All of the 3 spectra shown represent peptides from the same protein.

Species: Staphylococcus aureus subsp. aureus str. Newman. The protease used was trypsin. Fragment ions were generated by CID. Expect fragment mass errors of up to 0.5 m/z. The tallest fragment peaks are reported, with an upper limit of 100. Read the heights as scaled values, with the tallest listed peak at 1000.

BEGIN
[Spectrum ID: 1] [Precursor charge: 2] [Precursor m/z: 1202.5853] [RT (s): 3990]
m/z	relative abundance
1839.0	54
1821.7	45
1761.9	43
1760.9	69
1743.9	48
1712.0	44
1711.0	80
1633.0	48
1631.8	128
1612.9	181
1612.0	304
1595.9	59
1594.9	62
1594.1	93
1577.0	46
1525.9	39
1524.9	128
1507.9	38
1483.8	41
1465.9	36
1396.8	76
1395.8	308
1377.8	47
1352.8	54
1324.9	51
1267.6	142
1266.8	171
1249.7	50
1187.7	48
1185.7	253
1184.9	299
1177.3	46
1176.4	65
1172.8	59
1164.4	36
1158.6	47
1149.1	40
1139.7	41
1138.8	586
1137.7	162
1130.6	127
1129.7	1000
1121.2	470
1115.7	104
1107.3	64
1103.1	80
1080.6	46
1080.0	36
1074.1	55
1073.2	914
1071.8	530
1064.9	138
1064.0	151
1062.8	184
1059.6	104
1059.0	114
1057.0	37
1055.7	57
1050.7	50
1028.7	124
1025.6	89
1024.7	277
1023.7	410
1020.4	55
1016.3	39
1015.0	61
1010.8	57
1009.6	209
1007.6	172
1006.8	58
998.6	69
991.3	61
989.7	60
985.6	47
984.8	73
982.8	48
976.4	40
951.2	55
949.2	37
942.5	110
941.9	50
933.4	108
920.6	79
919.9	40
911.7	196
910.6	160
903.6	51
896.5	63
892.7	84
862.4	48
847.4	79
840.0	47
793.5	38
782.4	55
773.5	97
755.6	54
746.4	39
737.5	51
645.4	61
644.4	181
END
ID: YVSSEQVSEEEINHEREVLK (99%)
What each peak is:
ion	m/z
y5	644.4
y6	773.5
y7	910.6
y8	1024.7
y9	1137.7
y10	1266.8
y11	1395.8
y12	1524.9
y13	1612.0
y14	1711.0
y15	1839.0
y18^2+	1071.8
y19^2+	1121.2
b7	793.5
b9	1009.6
b11	1267.6
b14	1631.8
b15	1760.9
b17^2+	1023.7
b18^2+	1073.2
b19^2+	1129.7
y6-H2O	755.6
y7-H2O	892.7
y8-NH3	1007.6
y11-H2O	1377.8
y12-NH3	1507.9
y18-H2O^2+	1062.8
b15-NH3	1743.9
y5 isotope	645.4
y8 isotope	1025.6
y11 isotope	1396.8
y12 isotope	1525.9
y13 isotope	1612.9
b14 isotope	1633.0
y14 isotope	1712.0
b15 isotope	1761.9

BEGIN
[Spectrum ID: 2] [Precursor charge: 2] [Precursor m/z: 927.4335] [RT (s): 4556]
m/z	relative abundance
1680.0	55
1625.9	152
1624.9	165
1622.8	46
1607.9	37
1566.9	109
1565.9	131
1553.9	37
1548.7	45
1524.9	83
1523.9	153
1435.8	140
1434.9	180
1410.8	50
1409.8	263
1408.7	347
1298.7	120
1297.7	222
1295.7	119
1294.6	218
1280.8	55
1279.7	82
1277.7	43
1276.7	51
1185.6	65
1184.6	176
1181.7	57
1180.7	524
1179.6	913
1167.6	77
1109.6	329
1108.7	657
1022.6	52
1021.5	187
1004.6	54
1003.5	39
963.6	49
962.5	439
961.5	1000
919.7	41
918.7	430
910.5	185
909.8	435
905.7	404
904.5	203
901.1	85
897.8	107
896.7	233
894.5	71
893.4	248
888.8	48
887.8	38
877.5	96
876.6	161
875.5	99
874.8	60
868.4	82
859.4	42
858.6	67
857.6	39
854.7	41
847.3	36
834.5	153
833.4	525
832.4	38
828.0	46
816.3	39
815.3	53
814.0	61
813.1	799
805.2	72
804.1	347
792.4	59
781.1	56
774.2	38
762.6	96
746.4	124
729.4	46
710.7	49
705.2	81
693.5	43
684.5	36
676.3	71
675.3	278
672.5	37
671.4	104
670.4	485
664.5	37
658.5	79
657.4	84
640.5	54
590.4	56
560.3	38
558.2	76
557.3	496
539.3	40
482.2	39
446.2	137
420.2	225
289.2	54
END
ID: TKTDNDAFGAYLHMGGR (99%)
What each peak is:
ion	m/z
y3	289.2
y4	420.2
y5	557.3
y6	670.4
y7	833.4
y8	904.5
y9	961.5
y10	1108.7
y11	1179.6
y11^2+	590.4
y12	1294.6
y13	1408.7
y14	1523.9
y14^2+	762.6
y15	1624.9
y15^2+	813.1
b4	446.2
b5	560.3
b6	675.3
b7	746.4
b8	893.4
b10	1021.5
b11	1184.6
b12	1297.7
b15	1622.8
y5-H2O	539.3
y12-H2O	1276.7
b6-H2O	657.4
b7-NH3	729.4
b8-H2O	875.5
b10-H2O	1003.5
b10-NH3	1004.6
b11-NH3	1167.6
b12-H2O	1279.7
b14-NH3	1548.7
precursor-H2O^2+	918.7
y5 isotope	558.2
y6 isotope	671.4
b6 isotope	676.3
y7 isotope	834.5
b8 isotope	894.5
y9 isotope	962.5
b10 isotope	1022.6
y10 isotope	1109.6
y11 isotope	1180.7
b11 isotope	1185.6
y12 isotope	1295.7
b12 isotope	1298.7
y13 isotope	1409.8
y14 isotope	1524.9
y15 isotope	1625.9

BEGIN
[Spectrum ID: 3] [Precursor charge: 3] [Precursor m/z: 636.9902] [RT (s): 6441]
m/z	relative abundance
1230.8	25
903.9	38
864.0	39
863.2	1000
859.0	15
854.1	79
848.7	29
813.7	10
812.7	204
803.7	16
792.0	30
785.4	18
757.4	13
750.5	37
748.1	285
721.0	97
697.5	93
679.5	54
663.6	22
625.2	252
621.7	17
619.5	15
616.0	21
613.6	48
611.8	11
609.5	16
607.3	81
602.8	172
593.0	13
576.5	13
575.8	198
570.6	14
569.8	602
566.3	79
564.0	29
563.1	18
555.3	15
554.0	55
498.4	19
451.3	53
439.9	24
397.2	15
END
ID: ALTETDGDIDKAIDYLR (99%)
What each peak is:
ion	m/z
y3	451.3
y4	566.3
y5	679.5
y6	750.5
y7^2+	439.9
y9^2+	554.0
y12^2+	697.5
y13^2+	748.1
y14^2+	812.7
y15^2+	863.2
y15^3+	575.8
b12	1230.8
b12^2+	616.0
y15-H2O^2+	854.1
y15-H2O^3+	569.8
b13-H2O^2+	663.6
b14-H2O^2+	721.0

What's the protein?
Elongation factor Ts (tsf, A6QGF7).

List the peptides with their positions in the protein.
ALTETDGDIDKAIDYLR (26-42), TKTDNDAFGAYLHMGGR (146-162), YVSSEQVSEEEINHEREVLK (192-211).

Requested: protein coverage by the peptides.
Out of 293 residues, 54; that is 18%.